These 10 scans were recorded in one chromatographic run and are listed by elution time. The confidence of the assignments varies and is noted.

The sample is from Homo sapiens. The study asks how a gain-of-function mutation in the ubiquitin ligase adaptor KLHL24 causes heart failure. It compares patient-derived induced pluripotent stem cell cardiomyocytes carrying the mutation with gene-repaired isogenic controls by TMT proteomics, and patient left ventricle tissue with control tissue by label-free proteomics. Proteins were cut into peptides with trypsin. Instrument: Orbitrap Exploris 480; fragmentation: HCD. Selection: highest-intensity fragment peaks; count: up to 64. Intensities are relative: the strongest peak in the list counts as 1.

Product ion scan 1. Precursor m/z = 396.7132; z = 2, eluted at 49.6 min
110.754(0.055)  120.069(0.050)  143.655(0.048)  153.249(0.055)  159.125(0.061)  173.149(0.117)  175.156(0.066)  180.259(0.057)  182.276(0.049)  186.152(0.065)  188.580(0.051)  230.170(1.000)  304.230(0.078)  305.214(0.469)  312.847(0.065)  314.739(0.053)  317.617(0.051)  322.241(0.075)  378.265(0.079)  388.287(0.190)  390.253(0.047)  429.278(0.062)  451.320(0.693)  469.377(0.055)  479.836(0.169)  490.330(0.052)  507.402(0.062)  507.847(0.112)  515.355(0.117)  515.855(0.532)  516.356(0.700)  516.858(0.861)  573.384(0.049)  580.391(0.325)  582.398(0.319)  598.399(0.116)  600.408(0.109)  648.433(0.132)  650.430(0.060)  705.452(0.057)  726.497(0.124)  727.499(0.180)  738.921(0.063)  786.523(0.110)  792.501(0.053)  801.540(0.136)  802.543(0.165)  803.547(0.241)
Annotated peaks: -
Best hit: unidentified
Neutral mass: 791.412 Da

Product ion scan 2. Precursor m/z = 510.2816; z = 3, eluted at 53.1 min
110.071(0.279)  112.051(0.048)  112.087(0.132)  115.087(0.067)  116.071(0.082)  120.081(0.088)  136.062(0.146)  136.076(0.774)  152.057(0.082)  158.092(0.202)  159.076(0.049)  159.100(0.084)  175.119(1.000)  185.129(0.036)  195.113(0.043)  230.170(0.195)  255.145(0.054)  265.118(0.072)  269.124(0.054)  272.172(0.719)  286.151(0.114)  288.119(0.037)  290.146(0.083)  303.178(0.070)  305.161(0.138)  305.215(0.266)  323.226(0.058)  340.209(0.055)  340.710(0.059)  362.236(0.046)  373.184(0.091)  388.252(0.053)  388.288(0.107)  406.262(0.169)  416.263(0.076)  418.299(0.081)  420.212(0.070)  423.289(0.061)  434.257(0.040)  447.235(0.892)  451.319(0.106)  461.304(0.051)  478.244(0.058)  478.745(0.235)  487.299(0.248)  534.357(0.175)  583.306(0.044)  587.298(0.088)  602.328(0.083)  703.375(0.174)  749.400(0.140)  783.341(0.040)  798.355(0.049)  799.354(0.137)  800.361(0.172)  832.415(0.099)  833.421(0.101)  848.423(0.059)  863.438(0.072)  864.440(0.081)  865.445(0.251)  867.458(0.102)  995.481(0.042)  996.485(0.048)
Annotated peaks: -
Best hit: unassigned
Neutral mass: 1527.823 Da

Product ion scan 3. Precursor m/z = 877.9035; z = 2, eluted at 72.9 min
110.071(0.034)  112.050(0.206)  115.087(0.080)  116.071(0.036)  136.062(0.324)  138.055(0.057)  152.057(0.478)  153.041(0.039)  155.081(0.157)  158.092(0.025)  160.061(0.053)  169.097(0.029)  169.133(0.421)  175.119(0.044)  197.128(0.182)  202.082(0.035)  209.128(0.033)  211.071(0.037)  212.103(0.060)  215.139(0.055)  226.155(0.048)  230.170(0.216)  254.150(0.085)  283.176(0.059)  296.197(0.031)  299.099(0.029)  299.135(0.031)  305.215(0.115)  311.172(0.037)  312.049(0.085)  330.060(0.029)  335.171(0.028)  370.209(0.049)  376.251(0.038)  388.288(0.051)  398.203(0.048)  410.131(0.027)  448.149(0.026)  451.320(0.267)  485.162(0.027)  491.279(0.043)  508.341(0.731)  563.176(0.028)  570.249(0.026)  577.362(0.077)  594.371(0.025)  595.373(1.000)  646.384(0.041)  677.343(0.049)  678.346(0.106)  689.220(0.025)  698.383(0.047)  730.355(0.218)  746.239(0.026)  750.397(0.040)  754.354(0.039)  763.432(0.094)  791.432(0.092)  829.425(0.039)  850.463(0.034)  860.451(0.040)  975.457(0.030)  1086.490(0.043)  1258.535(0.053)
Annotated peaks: -
Best hit: no peptide assigned
Neutral mass: 1753.792 Da

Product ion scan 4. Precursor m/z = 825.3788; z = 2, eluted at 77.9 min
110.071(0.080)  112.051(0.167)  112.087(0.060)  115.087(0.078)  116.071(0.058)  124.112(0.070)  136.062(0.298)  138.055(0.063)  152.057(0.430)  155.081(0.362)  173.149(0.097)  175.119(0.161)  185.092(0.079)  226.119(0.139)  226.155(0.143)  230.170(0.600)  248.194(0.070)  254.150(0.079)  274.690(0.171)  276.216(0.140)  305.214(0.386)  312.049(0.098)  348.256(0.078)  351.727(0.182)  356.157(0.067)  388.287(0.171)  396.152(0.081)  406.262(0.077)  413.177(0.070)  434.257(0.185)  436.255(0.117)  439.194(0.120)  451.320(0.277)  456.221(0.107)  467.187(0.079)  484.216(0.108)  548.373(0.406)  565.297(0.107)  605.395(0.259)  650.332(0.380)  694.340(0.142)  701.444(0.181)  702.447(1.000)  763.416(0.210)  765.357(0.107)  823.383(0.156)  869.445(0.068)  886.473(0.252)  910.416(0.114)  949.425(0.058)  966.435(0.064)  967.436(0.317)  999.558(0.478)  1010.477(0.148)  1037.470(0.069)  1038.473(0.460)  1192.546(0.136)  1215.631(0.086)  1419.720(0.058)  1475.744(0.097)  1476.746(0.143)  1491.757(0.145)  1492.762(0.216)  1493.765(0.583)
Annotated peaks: -
Best hit: unassigned
Neutral mass: 1648.743 Da
Seems to contain ions of: [TMTpro]-MEEESGAPGVPSGNGAPGPK[TMTpro]/3 at m/z 826.09, with y1 451.320, y2 548.373, b2 565.297, y3 605.395, b3 694.340, y4 702.447, b4 823.383, b5 910.416, b6 967.436, b7 1038.473, b9 1192.546

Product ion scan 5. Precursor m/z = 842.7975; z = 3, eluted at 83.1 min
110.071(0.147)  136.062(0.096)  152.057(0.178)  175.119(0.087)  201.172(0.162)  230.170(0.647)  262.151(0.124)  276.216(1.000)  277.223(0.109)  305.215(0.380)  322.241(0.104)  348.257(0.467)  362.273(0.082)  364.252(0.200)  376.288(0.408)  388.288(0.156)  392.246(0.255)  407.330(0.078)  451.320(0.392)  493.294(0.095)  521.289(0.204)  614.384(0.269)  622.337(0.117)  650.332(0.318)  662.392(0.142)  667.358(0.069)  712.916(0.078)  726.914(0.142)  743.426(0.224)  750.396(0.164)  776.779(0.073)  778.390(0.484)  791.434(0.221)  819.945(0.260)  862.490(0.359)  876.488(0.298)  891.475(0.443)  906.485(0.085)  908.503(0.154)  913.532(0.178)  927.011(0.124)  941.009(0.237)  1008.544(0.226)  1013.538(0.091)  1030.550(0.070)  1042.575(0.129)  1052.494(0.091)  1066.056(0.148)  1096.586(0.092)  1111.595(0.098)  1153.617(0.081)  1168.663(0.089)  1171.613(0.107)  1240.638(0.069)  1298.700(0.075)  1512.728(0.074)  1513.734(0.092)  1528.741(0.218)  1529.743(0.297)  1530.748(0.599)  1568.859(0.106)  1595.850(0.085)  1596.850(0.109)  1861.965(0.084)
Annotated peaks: -
Best hit: no confident match
Neutral mass: 2525.371 Da

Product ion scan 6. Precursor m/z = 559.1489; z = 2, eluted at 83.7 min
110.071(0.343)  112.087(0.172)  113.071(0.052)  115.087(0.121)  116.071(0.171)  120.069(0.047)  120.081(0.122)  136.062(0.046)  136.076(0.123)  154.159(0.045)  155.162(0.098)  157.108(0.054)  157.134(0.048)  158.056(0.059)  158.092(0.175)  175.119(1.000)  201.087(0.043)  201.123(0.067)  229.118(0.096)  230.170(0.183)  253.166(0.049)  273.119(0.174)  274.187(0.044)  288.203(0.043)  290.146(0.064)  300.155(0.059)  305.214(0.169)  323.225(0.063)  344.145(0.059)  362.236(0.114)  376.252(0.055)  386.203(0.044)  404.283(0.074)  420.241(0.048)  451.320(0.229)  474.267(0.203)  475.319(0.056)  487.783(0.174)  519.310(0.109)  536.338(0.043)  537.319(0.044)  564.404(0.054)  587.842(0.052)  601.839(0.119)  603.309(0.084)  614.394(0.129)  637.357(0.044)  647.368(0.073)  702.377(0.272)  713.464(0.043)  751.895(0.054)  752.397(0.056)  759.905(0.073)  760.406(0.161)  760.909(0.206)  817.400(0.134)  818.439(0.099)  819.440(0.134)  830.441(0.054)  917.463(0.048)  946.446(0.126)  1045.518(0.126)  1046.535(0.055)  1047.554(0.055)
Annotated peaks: -
Best hit: not identified
Neutral mass: 1116.283 Da

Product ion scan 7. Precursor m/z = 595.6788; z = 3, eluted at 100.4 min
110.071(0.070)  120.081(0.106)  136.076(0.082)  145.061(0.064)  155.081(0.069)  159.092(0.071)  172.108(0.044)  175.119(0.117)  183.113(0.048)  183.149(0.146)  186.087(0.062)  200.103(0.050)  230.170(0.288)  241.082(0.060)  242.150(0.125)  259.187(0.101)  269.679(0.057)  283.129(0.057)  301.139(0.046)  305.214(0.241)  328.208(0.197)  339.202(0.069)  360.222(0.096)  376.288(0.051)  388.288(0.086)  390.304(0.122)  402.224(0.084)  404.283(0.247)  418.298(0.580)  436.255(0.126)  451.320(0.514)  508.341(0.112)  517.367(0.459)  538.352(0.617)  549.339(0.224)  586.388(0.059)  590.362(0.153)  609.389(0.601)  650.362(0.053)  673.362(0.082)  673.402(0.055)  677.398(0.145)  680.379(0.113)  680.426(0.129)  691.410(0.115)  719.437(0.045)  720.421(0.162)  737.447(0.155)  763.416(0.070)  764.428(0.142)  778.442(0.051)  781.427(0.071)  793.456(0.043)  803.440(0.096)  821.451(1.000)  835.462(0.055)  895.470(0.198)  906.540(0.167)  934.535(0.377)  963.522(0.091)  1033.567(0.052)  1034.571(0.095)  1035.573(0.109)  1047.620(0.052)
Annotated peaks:
* 451.320 = y1
* 508.341 = y2
* 609.389 = y3
* 680.426 = y4
* 436.255 = b1
* 549.339 = b2
* 680.379 = b3
* 781.427 = b4
* 895.470 = b5
* 763.416 = b4-H2O
* 305.214 = cleaved tag
Best hit: [TMTpro]-MIMTNPIATGK[TMTpro]
Certainty: firm, 98%
Alternative assignments: none found
Elemental formula: C66[13C]14H139N15[15N]4O21S2
Precursor error: -2.2 ppm
Matched intensity: 24%
Bonds covered: 9 of 10
Protein match: LIM and cysteine-rich domains protein 1 (LMCD1, Q9NZU5)
Neutral mass: 1784.015 Da

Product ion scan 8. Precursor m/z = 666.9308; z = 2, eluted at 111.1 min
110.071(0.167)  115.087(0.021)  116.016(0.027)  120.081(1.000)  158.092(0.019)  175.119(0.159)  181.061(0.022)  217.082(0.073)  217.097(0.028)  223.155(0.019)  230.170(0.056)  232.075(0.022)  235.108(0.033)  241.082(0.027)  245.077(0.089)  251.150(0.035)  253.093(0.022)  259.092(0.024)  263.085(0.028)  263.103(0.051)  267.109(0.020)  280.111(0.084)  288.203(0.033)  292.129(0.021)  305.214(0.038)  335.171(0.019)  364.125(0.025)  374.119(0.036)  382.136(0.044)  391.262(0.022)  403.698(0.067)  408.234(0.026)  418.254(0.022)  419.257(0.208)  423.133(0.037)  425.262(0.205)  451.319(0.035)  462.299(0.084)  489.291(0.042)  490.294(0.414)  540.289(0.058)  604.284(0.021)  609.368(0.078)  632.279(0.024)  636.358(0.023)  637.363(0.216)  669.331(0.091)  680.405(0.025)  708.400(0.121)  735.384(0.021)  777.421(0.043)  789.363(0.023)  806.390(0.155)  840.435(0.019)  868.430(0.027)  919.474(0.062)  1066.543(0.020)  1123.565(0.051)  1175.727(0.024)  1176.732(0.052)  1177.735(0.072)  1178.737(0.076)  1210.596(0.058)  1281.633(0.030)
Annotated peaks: -
Best hit: no peptide assigned
Neutral mass: 1331.847 Da

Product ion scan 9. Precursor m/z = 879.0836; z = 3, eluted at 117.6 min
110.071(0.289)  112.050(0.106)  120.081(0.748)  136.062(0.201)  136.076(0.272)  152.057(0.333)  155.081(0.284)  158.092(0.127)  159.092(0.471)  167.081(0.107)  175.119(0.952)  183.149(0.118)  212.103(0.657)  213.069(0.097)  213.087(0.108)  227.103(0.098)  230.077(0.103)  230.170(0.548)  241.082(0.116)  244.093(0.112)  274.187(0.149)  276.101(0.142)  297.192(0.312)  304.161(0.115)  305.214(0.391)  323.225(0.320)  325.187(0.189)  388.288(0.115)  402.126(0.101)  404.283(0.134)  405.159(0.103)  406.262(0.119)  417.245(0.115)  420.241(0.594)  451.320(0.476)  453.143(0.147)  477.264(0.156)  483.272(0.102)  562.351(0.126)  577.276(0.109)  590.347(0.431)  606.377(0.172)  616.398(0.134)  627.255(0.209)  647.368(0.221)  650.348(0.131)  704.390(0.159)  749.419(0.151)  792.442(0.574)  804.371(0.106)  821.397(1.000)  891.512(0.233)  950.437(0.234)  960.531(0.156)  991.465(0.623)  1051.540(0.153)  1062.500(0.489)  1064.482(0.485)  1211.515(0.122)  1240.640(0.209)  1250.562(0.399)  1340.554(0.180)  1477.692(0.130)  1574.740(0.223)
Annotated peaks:
* 175.119 = y1
* 304.161 = y2
* 417.245 = y3
* 577.276 = y4
* 821.397 = y6
* 950.437 = y7
* 1064.482 = y8
* 1250.562 = y9
* 1477.692 = y12
* 1574.740 = y13
* 158.092 = y1-NH3
* 804.371 = y6-NH3
* 212.103 = int PGG
* 230.077 = int GGD
* 325.187 = int PGGL
* 405.159 = int PFC[Carbamidomethyl]
* 120.081 = F immonium
* 159.092 = W immonium
* 305.214 = cleaved tag
Best hit: [TMTpro]-NGLGGGDDAPGGLWNEPFC[Carbamidomethyl]LER
Certainty: good, 90%
Alternative assignments: none found
Elemental formula: C108[13C]7H172N30[15N]2O37S
Precursor error: -6.4 ppm
Matched intensity: 40%
Bonds covered: 10 of 21
Protein match: Non-lysosomal glucosylceramidase (GBA2, Q9HCG7)
Neutral mass: 2634.229 Da

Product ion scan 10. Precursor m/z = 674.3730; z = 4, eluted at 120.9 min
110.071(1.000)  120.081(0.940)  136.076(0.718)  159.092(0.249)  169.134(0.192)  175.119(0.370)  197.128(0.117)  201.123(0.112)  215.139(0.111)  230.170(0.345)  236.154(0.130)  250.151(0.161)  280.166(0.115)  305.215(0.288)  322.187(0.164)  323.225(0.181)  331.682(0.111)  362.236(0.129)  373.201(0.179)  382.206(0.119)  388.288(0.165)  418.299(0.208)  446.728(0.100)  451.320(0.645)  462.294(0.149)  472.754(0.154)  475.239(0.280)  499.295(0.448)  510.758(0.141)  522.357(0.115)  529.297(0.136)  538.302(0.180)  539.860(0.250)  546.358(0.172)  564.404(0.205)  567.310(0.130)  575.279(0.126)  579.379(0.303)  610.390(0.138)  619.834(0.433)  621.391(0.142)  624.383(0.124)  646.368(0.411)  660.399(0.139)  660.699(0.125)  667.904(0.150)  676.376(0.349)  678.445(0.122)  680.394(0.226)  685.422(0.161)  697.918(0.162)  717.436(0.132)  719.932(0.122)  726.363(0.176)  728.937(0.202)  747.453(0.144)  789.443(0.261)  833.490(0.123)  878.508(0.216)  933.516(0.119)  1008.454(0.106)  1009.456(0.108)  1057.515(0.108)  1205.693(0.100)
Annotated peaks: -
Best hit: none found
Neutral mass: 2693.463 Da